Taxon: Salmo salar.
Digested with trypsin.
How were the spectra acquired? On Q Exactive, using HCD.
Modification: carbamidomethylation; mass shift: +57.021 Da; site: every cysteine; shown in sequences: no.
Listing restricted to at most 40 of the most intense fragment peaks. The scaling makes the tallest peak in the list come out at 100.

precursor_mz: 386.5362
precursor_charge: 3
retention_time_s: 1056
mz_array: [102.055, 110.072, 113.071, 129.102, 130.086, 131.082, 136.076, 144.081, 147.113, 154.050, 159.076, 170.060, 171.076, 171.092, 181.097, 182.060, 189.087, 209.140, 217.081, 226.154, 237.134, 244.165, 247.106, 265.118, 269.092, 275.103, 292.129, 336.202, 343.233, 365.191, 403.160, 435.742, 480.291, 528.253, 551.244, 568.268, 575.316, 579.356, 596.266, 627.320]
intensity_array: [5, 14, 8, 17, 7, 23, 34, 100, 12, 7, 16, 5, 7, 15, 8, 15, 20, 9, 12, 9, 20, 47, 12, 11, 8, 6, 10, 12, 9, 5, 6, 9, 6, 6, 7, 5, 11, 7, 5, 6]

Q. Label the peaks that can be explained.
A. 147.113 [y1 +K]; 244.165 [y2 +P]; 343.233 [y3 +V]; 480.291 [y4 +H]; 579.356 [y5 +V]; 435.742 [y7++ +YQ]; 159.076 [b2 +AS]; 129.102 [y1-H2O]; 130.086 [y1-NH3]; 226.154 [y2-H2O]; 131.082 [a2]; 336.202 [internal VHV]; 365.191 [internal QVH]; 528.253 [internal YQVH]; 102.055 [imm E]; 110.072 [imm H]; 136.076 [imm Y]

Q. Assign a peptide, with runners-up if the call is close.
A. ASEYQVHVPK, secure

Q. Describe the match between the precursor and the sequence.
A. theoretical_mz=386.5365; error=-0.8 ppm.